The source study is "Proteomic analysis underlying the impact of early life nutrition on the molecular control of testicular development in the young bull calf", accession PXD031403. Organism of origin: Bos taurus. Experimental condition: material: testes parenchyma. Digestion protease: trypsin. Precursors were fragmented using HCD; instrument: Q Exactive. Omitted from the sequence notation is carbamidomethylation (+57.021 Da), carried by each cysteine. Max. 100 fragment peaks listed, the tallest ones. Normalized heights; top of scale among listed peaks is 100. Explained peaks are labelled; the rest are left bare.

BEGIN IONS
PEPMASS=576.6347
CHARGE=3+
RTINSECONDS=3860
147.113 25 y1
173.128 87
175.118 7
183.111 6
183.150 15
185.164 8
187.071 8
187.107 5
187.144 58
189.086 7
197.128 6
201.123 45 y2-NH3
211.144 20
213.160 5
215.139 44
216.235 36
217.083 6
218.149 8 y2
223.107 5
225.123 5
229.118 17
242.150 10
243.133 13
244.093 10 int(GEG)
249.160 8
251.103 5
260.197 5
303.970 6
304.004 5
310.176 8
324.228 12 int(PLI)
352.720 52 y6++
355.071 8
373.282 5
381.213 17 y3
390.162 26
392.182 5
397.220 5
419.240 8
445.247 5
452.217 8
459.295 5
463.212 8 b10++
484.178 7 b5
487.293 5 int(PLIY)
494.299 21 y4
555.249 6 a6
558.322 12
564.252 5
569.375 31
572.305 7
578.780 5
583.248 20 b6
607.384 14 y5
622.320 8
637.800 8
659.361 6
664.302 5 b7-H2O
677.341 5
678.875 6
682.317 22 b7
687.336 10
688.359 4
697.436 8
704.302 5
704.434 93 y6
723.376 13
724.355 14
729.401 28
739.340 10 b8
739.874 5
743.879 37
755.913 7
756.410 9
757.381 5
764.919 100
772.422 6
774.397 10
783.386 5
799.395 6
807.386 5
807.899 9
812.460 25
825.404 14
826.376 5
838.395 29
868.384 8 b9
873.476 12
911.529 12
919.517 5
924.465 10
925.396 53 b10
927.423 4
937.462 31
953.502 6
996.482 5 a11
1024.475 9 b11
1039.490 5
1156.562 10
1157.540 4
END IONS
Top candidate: GDSSHVVGEGVPLIYAK
Match confidence: secure
Modifications: none
Elemental formula: C77H122N20O25
Calculated mass: 1726.8890 Da
Precursor error: -3.9 ppm
Cleavages seen: 12 of 16
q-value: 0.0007
Measured neutral mass: 1726.882 Da
Order not fixed by the main ion series: G1-H5
Probable second peptide in the scan: LDVTSVEDFK, 2+, precursor 576.79. Ions: b2 229.118, y6 724.355, y7 825.404, y8 924.465, y9 1039.490